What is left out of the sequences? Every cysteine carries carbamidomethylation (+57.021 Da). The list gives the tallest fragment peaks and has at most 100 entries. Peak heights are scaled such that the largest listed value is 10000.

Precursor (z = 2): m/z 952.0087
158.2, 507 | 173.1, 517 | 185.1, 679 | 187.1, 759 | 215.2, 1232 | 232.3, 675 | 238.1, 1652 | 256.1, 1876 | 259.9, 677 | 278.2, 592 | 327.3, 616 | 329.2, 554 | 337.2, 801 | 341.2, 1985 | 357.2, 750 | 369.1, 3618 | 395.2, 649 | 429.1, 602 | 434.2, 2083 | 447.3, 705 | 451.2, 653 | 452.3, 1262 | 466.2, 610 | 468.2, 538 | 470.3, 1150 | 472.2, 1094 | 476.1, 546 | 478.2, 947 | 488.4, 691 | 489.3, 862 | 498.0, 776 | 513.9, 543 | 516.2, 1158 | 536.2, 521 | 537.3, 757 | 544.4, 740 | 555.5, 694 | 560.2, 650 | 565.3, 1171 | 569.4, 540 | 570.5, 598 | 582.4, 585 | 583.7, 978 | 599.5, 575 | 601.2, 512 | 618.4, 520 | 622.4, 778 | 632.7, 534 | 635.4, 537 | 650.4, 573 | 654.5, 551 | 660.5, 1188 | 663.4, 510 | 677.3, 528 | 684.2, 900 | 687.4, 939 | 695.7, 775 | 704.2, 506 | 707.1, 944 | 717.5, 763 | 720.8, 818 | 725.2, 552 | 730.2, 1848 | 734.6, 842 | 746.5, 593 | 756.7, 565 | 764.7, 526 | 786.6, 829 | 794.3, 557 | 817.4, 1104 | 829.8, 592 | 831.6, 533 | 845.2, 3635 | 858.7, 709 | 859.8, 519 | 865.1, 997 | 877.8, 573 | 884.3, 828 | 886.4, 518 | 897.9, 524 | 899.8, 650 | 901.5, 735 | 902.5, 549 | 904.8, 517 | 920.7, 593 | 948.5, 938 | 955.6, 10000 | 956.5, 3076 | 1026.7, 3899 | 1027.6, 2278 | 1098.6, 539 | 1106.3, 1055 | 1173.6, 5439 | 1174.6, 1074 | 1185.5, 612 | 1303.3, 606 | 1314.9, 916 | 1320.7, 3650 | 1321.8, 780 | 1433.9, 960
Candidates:
#1 TLPSAIFFAPGQEAQIGR, 0.99
Mods: none | Elemental formula: C87H135N23O25 | Monoisotopic mass: 1901.9999 Da | Bond coverage: 9 of 17 | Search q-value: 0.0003 | Measured neutral mass: 1902.003 Da | Order not shown by the fragments: P3-A5, P10-E13, A14-I16, G17-R18
Peaks accounted for: y1-NH3 158.2; b2 215.2; y2 232.3; y3-H2O 327.3; b5-H2O 452.3; b5 470.3; y10²⁺ 513.9; y5 544.4; a6 555.5; b6-H2O 565.3; y13²⁺ 717.5; y16²⁺ 845.2; y17²⁺ 901.5; b9 948.5; y9 955.6; y9 13C 956.5; y10 1026.7; y11 1173.6; y11 13C 1174.6; y12 1320.7; y12 13C 1321.8; y13 1433.9

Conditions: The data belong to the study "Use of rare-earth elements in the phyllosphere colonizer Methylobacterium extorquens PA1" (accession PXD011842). Material from Methylorubrum extorquens PA1 was analysed. The sample: strain: PA1; material: bacterial cells. The protease here was trypsin. The mass spectrometer used was Orbitrap Fusion, with HCD as the fragmentation method. Expect fragment mass errors of up to 0.5 m/z.